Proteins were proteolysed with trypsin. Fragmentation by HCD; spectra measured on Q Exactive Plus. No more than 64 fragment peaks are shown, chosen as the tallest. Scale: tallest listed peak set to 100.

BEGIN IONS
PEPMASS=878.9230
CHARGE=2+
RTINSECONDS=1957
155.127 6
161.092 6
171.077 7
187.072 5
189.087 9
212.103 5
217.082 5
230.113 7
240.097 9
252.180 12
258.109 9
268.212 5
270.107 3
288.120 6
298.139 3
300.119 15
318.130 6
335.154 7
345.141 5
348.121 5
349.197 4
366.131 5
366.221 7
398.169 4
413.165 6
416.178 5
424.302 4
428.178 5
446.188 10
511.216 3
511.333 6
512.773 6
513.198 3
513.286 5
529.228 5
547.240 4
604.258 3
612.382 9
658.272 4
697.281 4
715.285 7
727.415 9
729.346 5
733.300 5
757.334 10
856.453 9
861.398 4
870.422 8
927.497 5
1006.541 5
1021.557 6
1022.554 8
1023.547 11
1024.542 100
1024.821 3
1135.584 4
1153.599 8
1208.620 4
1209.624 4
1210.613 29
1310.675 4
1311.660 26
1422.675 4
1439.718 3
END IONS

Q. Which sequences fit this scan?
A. TSEQTGEPAEDTSGVIK[Label:13C(6)15N(2)] 0.99

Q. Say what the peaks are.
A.
1024.542: y(10)
1210.613: y(12)
1311.660: y(13)
300.119: b(3)-H2O
446.188: b(4)
612.382: y(6)
240.097: int(EQ-H2O)
189.087: b(2)
258.109: int(EQ)
856.453: y(8)
727.415: y(7)
1153.599: y(11)
171.077: b(2)-H2O
715.285: b(7)-H2O
230.113: int(QT)
413.165: int(PAED)
155.127: y(1)
318.130: b(3)
511.333: y(5)
512.773: y(10)++
288.120: int(TGE)
161.092: a(2)
1006.541: y(10)-H2O
268.212: y(2)
212.103: int(QT-H2O)
187.072: int(GE)
927.497: y(9)
733.300: b(7)
345.141: int(SEQ)
428.178: b(4)-H2O
217.082: int(SE)
416.178: int(EQTG)
529.228: b(5)-H2O
547.240: b(5)
1135.584: y(11)-H2O
1422.675: y(14)-NH3
424.302: y(4)
1439.718: y(14)
298.139: int(EPA)
270.107: int(TGE-H2O)
604.258: b(6)

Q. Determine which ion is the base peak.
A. For m/z 1024.542, the assignment is y(10): the last 10 residues (PAEDTSGVIK), charge 1+.

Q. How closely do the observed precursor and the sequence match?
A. The mass error is +3.4 ppm, as the calculated m/z is 878.9200.

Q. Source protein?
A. tRNA-dihydrouridine(20) synthase [NAD(P)+]-like (DUS2, Q9NX74), residues 338 to 354.

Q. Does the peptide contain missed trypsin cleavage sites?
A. Missed sites: 0.